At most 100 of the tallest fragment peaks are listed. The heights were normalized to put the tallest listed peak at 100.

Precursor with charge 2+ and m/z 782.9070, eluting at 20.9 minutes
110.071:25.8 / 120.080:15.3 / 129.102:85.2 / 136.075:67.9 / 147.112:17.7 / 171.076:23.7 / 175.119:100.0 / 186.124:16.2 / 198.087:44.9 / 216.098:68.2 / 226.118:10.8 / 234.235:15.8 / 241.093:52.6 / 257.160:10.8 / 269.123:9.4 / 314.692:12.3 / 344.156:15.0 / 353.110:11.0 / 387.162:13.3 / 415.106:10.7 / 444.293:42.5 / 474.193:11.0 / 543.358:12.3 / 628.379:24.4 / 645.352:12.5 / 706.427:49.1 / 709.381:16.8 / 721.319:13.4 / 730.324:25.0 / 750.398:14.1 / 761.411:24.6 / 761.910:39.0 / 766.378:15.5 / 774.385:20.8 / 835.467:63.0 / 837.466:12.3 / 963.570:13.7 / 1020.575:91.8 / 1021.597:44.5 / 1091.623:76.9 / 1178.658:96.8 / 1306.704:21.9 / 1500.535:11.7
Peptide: (+43.01)-SQQSAGKEYVGIVR - 0.99
Formula: C66H109N21O23 | Backbone bonds with an ion: 10 of 13 | Source protein: H/ACA ribonucleoprotein complex subunit DKC1 (DKC1, O60832) | Location: 145-158 | Precursor neutral mass: 1563.799 Da
Peak labels:
  175.12 y1
  444.29 y4
  543.36 y5
  706.43 y6
  835.47 y7
  963.57 y8
  1020.58 y9
  1091.62 y10
  1178.66 y11
  1306.70 y12
  387.16 b3
  474.19 b4
  257.16 y2-NH3
  645.35 y12-NH3++
  709.38 y13-NH3++
  241.09 b2-H2O
  774.39 prec-NH3++
  186.12 int(GK)
  198.09 int(QS-H2O)
  216.10 int(QS)
  344.16 int(QQS)
  136.08 imm. Y

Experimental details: The sample comes from Homo sapiens. Sample conditions: material: lung tissue; clinical group: lung squamous cell carcinoma tumor; method: label-free LC-MS/MS, Q Exactive, basic reversed-phase fractionation; fraction: bRPLC fraction 07. The protease used was trypsin. Fragmented by HCD.